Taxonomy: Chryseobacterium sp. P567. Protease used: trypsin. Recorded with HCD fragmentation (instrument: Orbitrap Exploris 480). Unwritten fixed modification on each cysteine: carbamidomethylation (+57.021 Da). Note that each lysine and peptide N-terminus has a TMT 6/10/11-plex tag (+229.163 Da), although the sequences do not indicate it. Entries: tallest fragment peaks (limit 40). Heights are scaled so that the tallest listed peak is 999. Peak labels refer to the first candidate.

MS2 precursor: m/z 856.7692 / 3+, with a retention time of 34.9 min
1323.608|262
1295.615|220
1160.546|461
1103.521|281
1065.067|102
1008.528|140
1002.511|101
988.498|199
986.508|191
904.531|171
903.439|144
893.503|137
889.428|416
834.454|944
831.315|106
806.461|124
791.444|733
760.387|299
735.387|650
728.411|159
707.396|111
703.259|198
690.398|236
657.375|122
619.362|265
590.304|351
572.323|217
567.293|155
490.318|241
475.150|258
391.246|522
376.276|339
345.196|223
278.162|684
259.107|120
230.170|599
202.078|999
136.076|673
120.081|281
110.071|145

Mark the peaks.
376.28,y1
490.32,y2
619.36,y3
690.40,y4
791.44,y5
904.53,y6
345.20,b1
572.32,b4
735.39,b5
834.45,b6
707.40,a5
806.46,a6
475.15,internal PDM(+15.99)D
703.26,internal PDM(+15.99)DLD
136.08,immonium Y
230.17,intact tag

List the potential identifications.
- N(+0.98)GVAYVPDM(+15.99)DLDQITAENK 98%

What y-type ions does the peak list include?
y1, y2, y3, y4, y5 and y6.